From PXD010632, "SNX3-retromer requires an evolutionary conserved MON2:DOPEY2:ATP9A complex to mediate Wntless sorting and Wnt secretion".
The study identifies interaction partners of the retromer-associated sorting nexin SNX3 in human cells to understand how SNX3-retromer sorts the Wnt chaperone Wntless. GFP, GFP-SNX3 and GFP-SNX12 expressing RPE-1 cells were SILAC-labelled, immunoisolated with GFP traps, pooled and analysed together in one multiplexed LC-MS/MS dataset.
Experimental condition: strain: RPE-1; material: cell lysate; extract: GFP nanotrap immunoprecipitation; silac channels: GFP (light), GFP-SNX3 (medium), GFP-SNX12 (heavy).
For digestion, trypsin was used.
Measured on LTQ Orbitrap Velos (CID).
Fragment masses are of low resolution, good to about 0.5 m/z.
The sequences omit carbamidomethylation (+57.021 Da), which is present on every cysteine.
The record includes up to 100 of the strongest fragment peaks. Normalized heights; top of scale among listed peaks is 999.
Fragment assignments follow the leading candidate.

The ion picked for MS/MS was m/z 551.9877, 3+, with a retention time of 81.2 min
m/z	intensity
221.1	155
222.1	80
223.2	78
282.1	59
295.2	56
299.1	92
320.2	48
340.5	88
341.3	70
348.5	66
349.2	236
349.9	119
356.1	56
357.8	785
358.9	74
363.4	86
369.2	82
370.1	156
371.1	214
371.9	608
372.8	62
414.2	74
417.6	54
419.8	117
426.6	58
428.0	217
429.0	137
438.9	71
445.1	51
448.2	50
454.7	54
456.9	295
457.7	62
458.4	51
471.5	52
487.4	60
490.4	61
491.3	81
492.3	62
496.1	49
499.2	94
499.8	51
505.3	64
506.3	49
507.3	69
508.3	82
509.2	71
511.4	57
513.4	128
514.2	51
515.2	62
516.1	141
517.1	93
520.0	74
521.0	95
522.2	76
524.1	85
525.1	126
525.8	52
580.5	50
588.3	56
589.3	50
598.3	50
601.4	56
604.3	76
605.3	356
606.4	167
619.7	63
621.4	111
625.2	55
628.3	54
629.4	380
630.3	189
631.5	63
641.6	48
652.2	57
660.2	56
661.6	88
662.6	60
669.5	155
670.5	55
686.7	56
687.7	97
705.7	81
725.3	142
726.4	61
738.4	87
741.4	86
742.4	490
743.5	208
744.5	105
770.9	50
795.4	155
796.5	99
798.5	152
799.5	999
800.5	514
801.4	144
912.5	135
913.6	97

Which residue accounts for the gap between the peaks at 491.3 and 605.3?
The gap equals 114.0 and corresponds to asparagine (N), which has a residue mass of 114.0.

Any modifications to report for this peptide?
Yes. Reportable: a heavy SILAC label on R1 and a heavy SILAC label on R14.

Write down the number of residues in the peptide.
Residues: 14.

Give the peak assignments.
282.1 -> y(2) | 629.4 -> y(5) | 799.5 -> y(7) | 491.3 -> b(4) | 605.3 -> b(5) | 513.4 -> b(9)^2 | 588.3 -> b(5)-NH3 | 621.4 -> b(11)-H2O^2 | 349.2 -> a(3) | 456.9 -> y(8)^2 or b(8)^2 | 725.3 -> b(6)-NH3 or y(6)-NH3 | 742.4 -> b(6) or y(6) | 912.5 -> y(8) or b(8) | 606.4 -> b(5) M+1 | 800.5 -> y(7) M+1

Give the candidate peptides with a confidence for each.
R[+10.0083]LPNNHIGISFIPR[+10.0083] (confidence 99%)

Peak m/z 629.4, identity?
That peak, m/z 629.4, is y(5): the last 5 residues (SFIPR), charge 1+.

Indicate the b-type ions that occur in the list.
b4, b5 and b9.

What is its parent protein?
Filamin-B (FLNB, O75369), residues 1956 to 1969.

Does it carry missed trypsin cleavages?
None present.